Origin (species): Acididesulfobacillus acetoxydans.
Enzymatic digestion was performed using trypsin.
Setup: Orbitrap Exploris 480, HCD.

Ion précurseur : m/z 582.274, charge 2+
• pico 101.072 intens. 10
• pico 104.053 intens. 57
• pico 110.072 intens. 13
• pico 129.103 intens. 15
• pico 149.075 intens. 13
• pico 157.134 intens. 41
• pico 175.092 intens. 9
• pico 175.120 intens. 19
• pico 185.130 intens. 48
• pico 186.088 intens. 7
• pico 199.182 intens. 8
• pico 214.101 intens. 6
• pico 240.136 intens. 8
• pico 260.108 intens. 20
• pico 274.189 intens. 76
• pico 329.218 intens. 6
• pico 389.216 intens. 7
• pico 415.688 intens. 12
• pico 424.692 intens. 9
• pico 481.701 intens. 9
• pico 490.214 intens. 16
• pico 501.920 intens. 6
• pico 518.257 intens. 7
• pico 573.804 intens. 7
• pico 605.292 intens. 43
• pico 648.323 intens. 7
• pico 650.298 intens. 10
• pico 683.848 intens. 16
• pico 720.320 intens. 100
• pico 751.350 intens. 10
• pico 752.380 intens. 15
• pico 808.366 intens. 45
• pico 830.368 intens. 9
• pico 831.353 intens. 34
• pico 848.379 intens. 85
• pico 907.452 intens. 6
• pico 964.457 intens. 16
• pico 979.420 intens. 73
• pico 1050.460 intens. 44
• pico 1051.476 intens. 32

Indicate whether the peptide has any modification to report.
No modifications to list.

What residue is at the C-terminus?
It is arginine (R).

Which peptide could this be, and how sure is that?
LAMQDSEDVR, 99%

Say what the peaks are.
m/z 175.120: y1
m/z 274.189: y2
m/z 389.216: y3
m/z 518.257: y4
m/z 605.292: y5
m/z 720.320: y6
m/z 848.379: y7
m/z 424.692: y7²⁺
m/z 979.420: y8
m/z 490.214: y8²⁺
m/z 1050.460: y9
m/z 185.130: b2
m/z 830.368: y7-H2O
m/z 831.353: y7-NH3
m/z 415.688: y7-H2O²⁺
m/z 481.701: y8-NH3²⁺
m/z 157.134: a2
m/z 260.108: internal MQ
m/z 101.072: Q immonium
m/z 104.053: M immonium
Looks chimeric with: ISGVGTGTDAMR, charge 2, m/z 582.79; its peaks: y6 650.298, y7 751.350, y8 808.366, y10 964.457